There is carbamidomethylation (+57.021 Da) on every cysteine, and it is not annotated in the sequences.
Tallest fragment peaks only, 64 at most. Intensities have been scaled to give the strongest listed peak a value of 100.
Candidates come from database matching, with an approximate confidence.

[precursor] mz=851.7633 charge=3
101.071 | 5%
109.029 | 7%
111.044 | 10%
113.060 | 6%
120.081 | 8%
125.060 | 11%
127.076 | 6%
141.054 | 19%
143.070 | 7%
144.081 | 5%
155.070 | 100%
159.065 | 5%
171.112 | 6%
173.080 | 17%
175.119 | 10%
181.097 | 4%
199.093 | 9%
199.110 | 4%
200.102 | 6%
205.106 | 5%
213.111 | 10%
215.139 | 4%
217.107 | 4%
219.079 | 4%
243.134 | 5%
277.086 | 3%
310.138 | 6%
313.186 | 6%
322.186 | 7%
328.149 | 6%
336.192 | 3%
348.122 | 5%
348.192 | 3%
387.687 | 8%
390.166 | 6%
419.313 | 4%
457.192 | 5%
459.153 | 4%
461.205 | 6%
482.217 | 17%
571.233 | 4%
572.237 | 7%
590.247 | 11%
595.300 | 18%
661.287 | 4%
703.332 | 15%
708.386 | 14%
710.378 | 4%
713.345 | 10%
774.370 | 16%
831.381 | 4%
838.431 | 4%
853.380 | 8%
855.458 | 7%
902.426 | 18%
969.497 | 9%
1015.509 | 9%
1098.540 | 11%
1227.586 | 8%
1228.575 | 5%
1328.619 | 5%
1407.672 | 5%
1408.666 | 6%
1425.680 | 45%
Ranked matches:
- IEM(ox)AELAQILPTEENFLLCFR: 0.99
PTMs: oxidation on M3 | Formula: C114H181N27O35S2 | Mass error: +1.0 ppm | Cleavages seen: 19 of 20 | Organism: Homo sapiens | Order not fixed by the main ion series: I1-E2
Marked peaks:
175.119 y1
322.186 y2
482.217 y3
595.300 y4
708.386 y5
855.458 y6
969.497 y7
1098.540 y8
1227.586 y9
1328.619 y10
1425.680 y11
713.345 y11²⁺
243.134 b2
390.166 b3
461.205 b4
590.247 b5
703.332 b6
774.370 b7
902.426 b8
1015.509 b9
838.431 y6-NH3
1407.672 y11-H2O
1408.666 y11-NH3
572.237 b5-H2O
215.139 a2
200.102 int AQ
219.079 int M(ox)A
277.086 int EM(ox)
310.138 int PTE-H2O
313.186 int LAQ
328.149 int PTE
348.122 int EM(ox)A
457.192 int PTEE
571.233 int PTEEN
101.071 Imm-Q
120.081 Imm-F

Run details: The sample was prepared from Homo sapiens. The study develops a chemoproteomic method to map and quantify protein S-sulfenylation sites in human cells using an alkynyl probe, click chemistry with light or heavy azido-biotin tags, and streptavidin peptide capture. Mapping runs were done in RKO cells, and light/heavy quantification runs compared EGF-stimulated A431 cells and hydrogen peroxide-treated cells with their controls within mixed runs. Sample details: strain: RKO; material: cells; extract: streptavidin-enriched probe-labelled cysteine peptides. Proteins were subjected to digestion with trypsin. Spectra were acquired by HCD fragmentation.